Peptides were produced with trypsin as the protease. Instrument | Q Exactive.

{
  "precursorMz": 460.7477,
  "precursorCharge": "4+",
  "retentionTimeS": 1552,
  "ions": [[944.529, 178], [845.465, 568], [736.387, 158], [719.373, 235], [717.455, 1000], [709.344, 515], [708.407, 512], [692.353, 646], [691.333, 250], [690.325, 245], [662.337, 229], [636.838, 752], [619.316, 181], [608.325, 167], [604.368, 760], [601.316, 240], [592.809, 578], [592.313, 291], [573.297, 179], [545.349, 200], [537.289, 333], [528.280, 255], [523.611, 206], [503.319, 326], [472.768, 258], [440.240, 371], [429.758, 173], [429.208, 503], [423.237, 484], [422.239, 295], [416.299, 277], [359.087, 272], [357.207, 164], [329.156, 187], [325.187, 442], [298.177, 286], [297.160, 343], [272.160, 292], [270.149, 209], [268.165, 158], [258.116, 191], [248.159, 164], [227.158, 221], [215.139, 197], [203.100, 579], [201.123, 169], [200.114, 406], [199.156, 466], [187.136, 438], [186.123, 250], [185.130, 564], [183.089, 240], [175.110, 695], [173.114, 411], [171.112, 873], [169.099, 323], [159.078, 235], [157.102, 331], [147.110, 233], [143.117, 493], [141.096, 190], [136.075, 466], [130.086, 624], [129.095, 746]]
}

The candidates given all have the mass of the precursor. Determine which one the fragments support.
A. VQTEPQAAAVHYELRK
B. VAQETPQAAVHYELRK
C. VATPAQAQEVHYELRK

Result: C, VATPAQAQEVHYELRK.

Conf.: near certain, 99%
Interpreted peaks: 171.11 -> b2 | 636.84 -> y10++ | 692.35 -> y11-NH3++ | 130.09 -> y1-NH3 | 592.81 -> y9-NH3++ | 845.47 -> y6 | 708.41 -> y5 | 143.12 -> a2 | 423.24 -> y6++ | 136.08 -> imm Y | 537.29 -> y8++ | 422.24 -> b5-H2O | 272.16 -> b3 | 592.31 -> y9-H2O++ | 416.30 -> y3 | 472.77 -> y7++ | 528.28 -> y8-H2O++ | 601.32 -> y9++ | 147.11 -> y1 | 523.61 -> y13+++ | 545.35 -> y4 | 944.53 -> y7 | 736.39 -> y12++